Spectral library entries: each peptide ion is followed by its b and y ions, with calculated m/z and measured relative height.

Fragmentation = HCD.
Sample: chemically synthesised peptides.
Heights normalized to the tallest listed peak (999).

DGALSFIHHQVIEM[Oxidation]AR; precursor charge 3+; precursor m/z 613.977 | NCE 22
173.056 91 b2
244.093 363 b3
357.177 91 b4
568.785 182 y9²⁺
603.307 91 b11²⁺
625.327 182 y10²⁺
698.861 182 y11²⁺
742.377 999 y12²⁺
798.919 545 y13²⁺

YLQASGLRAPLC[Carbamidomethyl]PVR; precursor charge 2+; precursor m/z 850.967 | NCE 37
175.119 999 y1
277.155 280 b2
371.240 260 y3
405.213 410 b3
476.250 40 b4
484.777 40 y8²⁺
531.271 120 y4
613.345 120 y11²⁺
741.408 579 y6
812.445 480 y7
889.489 180 b8
960.526 130 b9
1170.663 70 b11
1330.694 200 b12

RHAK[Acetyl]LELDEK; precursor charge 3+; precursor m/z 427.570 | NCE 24
147.113 270 y1
147.587 90 b2²⁺
183.106 30 b3²⁺
268.159 999 b4²⁺
276.155 669 y2
294.167 320 b2
324.701 380 b5²⁺
365.204 220 b3
373.700 20 y6²⁺
389.222 729 b6²⁺
391.182 180 y3
445.764 150 b7²⁺
458.753 80 y7²⁺
494.271 120 y8²⁺
503.277 809 b8²⁺
504.266 350 y4
535.310 589 b4
567.799 40 b9²⁺
633.309 490 y5
648.394 290 b5
746.393 529 y6
777.437 230 b6
890.521 30 b7
916.499 140 y7
987.536 20 y8
1005.548 30 b8

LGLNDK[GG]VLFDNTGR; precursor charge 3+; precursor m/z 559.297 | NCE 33
171.113 90 b2
175.119 50 y1
232.140 40 y2
284.197 30 b3
333.188 80 y3
355.167 50 y6²⁺
398.240 30 b4
411.709 20 y7²⁺
427.740 10 b7²⁺
447.231 370 y4
513.267 70 b5
562.258 619 y5
582.312 30 y9²⁺
639.826 30 y10²⁺
696.847 30 y11²⁺
709.326 999 y6
753.389 20 y12²⁺
755.405 110 b6
781.900 30 y13²⁺
822.410 529 y7
854.473 220 b7
921.479 150 y8
967.557 50 b8
1278.644 20 y10

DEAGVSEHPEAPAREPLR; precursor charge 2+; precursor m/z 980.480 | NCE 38
175.119 490 y1
316.114 90 b3
373.135 320 b4
385.256 589 y3
514.298 80 y4
568.315 240 y10²⁺
636.844 629 y11²⁺
744.881 70 y13²⁺
825.337 290 b8
838.489 70 y7
858.445 549 y16²⁺
909.526 230 y8
922.966 999 y17²⁺
1135.622 380 y10

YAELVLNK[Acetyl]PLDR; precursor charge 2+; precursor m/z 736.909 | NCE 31
175.119 180 y1
235.108 390 b2
290.146 30 y2
364.150 370 b3
392.719 20 y6²⁺
477.234 180 b4
500.283 390 y4
576.303 50 b5
670.388 220 y5
784.431 599 y6
897.515 999 y7
973.535 20 b8
996.584 629 y8
1109.668 230 y9
1238.710 160 y10
1309.747 30 y11